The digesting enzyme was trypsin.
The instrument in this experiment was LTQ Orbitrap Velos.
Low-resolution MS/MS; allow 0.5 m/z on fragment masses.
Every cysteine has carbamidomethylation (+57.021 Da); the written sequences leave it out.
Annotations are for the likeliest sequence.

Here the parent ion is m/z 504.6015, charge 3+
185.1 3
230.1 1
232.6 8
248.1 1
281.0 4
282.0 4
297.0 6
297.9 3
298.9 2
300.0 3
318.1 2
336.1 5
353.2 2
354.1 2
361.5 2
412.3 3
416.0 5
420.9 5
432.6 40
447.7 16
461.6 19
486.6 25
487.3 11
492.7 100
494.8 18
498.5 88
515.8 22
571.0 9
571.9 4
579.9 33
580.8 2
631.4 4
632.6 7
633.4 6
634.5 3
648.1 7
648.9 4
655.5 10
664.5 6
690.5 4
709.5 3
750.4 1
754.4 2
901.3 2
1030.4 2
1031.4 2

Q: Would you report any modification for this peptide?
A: Yes. What should be reported: a heavy SILAC label on K5, a heavy SILAC label on R11 and a heavy SILAC label on R12.

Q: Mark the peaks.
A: 185.1 = y1 +R[Label:13C(6)15N(4)]; 412.3 = y6++; 447.7 = y7++ +A; 579.9 = y9++ +QK[Label:13C(6)15N(2)]; 432.6 = y10+++ +H; 461.6 = y11+++ +S; 664.5 = b11++; 571.0 = y9-H2O++; 655.5 = b11-H2O++; 232.6 = y3++ or b4-H2O++; 515.8 = y8++ or b9-H2O++; 498.5 = precursor-H2O+++

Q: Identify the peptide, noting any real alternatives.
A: ESHQK[Label:13C(6)15N(2)]ATEELR[Label:13C(6)15N(4)]R[Label:13C(6)15N(4)]
How sure: 0.99

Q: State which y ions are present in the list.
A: y1, y6, y7, y9, y10 and y11.